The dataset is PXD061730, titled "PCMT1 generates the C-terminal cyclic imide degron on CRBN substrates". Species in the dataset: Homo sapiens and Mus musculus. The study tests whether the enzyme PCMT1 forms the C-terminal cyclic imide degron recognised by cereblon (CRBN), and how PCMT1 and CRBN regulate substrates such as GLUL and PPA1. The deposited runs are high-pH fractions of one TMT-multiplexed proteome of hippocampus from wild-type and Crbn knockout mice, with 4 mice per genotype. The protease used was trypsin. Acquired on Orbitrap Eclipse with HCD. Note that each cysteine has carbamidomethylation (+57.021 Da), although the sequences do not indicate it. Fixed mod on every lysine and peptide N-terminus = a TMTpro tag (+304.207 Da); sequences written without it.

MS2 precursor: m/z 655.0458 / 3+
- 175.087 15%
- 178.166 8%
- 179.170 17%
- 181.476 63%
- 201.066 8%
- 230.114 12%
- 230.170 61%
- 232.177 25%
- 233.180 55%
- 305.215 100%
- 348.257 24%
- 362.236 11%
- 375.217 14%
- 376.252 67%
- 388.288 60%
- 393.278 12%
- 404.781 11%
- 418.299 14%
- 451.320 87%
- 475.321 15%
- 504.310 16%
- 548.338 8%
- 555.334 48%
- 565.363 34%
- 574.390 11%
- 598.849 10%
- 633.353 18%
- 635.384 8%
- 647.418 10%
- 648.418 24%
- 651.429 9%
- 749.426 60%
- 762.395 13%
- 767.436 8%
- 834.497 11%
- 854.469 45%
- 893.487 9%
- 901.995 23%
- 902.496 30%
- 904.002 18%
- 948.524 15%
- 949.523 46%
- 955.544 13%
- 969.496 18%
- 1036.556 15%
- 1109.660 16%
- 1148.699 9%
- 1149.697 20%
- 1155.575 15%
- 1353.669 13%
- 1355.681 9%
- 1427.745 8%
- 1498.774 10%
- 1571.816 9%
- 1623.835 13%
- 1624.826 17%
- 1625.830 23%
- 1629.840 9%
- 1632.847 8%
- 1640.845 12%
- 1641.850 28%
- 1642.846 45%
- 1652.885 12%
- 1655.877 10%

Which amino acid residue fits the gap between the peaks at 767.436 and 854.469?
The separation is 87.033, consistent with serine (S) at residue mass 87.032.

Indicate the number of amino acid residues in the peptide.
Length: 8 residues.

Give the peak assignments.
tag ion 305.22; a1 348.26; b1 376.25; b2 2+ 404.78; y1 451.32; y2-NH3 548.34; b4 2+ 555.33; y2 565.36; b5 2+ 598.85; y3-H2O 749.43; y3 767.44; y4 854.47; y5 969.50; b4 1109.66; y6 1155.58

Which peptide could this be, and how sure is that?
1. AKWDSW(+15.99)NK (0.90)

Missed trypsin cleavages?
1 (after K2).